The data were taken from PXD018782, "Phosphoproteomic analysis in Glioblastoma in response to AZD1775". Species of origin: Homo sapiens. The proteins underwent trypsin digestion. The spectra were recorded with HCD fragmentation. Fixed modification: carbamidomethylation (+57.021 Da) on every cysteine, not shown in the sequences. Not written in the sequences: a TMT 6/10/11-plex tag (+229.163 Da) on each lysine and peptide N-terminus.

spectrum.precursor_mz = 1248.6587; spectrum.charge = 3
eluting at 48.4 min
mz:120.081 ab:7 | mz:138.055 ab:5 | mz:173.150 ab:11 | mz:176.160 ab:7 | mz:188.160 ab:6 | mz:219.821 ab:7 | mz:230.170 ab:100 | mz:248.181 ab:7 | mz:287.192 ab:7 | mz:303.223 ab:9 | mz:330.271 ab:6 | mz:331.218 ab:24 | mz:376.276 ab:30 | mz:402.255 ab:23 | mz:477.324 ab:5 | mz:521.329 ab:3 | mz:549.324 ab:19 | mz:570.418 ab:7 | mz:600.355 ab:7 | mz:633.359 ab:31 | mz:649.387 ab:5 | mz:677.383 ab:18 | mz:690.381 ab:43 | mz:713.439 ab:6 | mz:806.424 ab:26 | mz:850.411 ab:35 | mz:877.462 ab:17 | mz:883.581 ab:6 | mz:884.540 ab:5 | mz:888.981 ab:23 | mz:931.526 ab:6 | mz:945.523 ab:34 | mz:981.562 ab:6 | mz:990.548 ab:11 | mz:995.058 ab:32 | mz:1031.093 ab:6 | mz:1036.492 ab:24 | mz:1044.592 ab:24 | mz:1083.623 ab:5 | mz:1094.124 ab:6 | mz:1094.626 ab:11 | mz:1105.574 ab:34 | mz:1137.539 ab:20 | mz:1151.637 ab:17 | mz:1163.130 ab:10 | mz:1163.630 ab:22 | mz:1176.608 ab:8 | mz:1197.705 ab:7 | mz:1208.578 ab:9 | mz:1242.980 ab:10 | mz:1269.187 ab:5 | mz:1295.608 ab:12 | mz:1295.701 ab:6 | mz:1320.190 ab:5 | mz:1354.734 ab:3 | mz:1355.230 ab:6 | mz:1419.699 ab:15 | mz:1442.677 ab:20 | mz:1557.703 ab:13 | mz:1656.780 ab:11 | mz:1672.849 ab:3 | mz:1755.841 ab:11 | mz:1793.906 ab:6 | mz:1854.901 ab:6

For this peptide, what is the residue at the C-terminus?
Lysine, symbol K.

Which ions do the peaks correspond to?
376.276 y1, 633.359 y3, 690.381 y4, 850.411 y5, 1036.492 y6, 1137.539 y7, 1208.578 y8, 1295.608 y9, 1442.677 y10, 1557.703 y11, 1656.780 y12, 1755.841 y13, 1854.901 y14, 1163.130 y16^2, 1320.190 y20^2, 331.218 b1, 402.255 b2, 549.324 b3, 677.383 b4, 806.424 b5, 877.462 b6, 990.548 b7, 1105.574 b8, 1176.608 b9, 1419.699 b12, 888.981 b13^2, 945.523 b14^2, 995.058 b15^2, 1044.592 b16^2, 1094.124 b17^2, 1151.637 b18^2, 1354.734 b22^2, 1295.701 b21-NH3^2, 303.223 a1, 521.329 a3, 649.387 a4, 1242.980 p-NH3^3, 570.418 int. KLV, 120.081 immonium F, 230.170 cleaved tag, 1094.626 b17^2 isotope, 1163.630 y16^2 isotope, 1355.230 b22^2 isotope

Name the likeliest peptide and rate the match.
TAFQEALDAAGDKLVVVDFSATWCGPCK
Estimated confidence: 99%

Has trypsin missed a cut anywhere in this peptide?
1, located after K13.

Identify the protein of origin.
Thioredoxin (TXN, P10599), residues 9 to 36.

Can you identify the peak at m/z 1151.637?
The peak at m/z 1151.637 comes from b18^2, that is, the first 18 residues (TAFQEALDAAGDKLVVVD), charge 2+.

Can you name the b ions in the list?
b1, b2, b3, b4, b5, b6, b7, b8, b9, b12, b13, b14, b15, b16, b17, b18 and b22.